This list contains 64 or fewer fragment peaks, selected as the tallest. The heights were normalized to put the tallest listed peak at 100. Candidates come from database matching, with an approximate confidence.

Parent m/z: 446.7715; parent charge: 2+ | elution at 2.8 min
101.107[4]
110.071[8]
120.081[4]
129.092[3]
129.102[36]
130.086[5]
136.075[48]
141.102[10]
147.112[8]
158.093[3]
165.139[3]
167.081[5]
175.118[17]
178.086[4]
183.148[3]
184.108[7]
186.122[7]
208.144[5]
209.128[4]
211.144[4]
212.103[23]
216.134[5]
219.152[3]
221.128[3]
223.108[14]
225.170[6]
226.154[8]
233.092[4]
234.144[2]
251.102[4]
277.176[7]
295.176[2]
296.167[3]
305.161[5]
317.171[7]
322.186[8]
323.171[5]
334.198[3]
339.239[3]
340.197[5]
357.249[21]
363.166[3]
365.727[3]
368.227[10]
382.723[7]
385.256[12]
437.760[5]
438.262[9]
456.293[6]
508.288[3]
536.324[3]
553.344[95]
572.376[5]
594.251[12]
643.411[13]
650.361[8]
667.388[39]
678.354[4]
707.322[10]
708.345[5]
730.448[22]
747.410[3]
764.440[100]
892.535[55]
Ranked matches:
- KPNPAPLR - very strong, 99%
Modifications: none
Molecular formula: C40H69N13O10
Calculated monoisotopic mass: 891.5290 Da
Mass error: -0.7 ppm
Share of listed intensity explained: 60%
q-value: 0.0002
Observed mass: 891.528 Da
Ion assignments:
y_1: 175.118
y_3: 385.256
y_4: 456.293
y_5: 553.344
y_5 2+: 277.176
y_6: 667.388
y_6 2+: 334.198
y_7: 764.440
y_7 2+: 382.723
b_2: 226.154
b_3: 340.197
b_5: 508.288
y_1-NH3: 158.093
y_3-NH3: 368.227
y_5-NH3: 536.324
y_6-NH3: 650.361
y_7-NH3: 747.410
b_2-H2O: 208.144
b_2-NH3: 209.128
b_3-H2O: 322.186
b_3-NH3: 323.171
a_1: 101.107
prec-NH3 2+: 438.262
prec: 892.535
int(PL-CO): 183.148
int(PN-CO): 184.108
int(PL): 211.144
int(PN): 212.103

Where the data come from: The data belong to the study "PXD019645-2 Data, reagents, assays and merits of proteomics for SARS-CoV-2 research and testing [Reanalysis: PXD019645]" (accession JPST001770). Enzyme: trypsin. MS used: Orbitrap Fusion Lumos.